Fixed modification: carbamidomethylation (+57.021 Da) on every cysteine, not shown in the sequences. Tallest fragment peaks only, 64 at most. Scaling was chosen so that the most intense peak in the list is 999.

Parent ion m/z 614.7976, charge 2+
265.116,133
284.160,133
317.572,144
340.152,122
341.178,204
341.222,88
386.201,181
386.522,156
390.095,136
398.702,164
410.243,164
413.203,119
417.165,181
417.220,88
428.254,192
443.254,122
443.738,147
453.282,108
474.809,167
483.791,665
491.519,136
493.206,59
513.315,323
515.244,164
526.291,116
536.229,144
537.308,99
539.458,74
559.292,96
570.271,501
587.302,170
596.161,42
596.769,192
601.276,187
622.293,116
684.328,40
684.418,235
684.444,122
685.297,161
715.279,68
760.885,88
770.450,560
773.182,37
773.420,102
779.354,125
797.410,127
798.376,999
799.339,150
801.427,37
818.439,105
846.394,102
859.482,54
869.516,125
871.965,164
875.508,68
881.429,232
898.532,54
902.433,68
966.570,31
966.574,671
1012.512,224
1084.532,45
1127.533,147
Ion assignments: 413.203 b_4-H2O; 526.291 b_5-H2O; 570.271 y_4; 685.297 y_5; 798.376 y_6; 881.429 y_7-H2O; 1012.512 y_8; 1127.533 y_9
Interpretation: TDLTLDYMTR, probability 99%
Modified residues: none
Error: +0.1 ppm
Bonds covered: 5 of 9

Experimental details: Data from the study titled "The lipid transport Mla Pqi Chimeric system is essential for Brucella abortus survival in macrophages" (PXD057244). This sample is of Brucella abortus origin. The sample: material: cell lysate; extract: Strep-tag affinity pull-down of MpcA (MagStrep XT beads). Protease: trypsin. MS instrument: timsTOF Pro.